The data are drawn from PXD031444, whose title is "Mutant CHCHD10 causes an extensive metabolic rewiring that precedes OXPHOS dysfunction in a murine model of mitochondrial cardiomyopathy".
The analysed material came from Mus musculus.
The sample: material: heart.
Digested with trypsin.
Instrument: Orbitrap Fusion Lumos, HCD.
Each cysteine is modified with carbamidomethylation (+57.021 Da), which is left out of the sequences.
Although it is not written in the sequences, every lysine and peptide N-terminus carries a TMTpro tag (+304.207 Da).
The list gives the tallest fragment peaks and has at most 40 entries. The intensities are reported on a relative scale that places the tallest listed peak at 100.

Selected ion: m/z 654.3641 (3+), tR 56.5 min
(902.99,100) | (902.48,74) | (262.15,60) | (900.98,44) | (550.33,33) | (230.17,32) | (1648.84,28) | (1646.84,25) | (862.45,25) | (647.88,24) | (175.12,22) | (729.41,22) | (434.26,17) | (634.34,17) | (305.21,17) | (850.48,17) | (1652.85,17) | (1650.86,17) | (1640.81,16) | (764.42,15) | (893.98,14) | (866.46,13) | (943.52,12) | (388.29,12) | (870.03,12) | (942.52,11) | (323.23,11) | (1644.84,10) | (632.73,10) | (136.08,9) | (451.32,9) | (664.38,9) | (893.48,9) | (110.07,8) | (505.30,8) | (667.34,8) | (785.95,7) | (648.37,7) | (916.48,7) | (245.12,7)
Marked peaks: y1+ +R = 175.12; y2+ +S = 262.15; y5+ +YLE = 667.34; y6++ +K = 550.33; y8++ +LD = 664.38; y10++ +AE = 764.42; b1+ +E = 434.26; b2+ +A = 505.30; b3+ +E = 634.34; b5+ +LD = 862.45; b6++ +K = 647.88; b7++ +Y = 729.41; b8++ +L = 785.95; b9++ +E = 850.48; y2-NH3+ = 245.12; immonium Y = 136.08; whole tag = 305.21
Peptide call: EAELDKYLESR [fairly confident, 90%]
Mods: only the fixed ones
Calculated monoisotopic mass: 1960.0763 Da
Precursor mass error: -2.9 ppm
Explained intensity: 39%
Bond coverage: 9 of 10
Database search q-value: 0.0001
Source protein: Protein phosphatase 1A (Ppm1a, P49443)
Location: 305-315
Measured neutral mass: 1960.070 Da
Residues the ladder does not order: L4-D5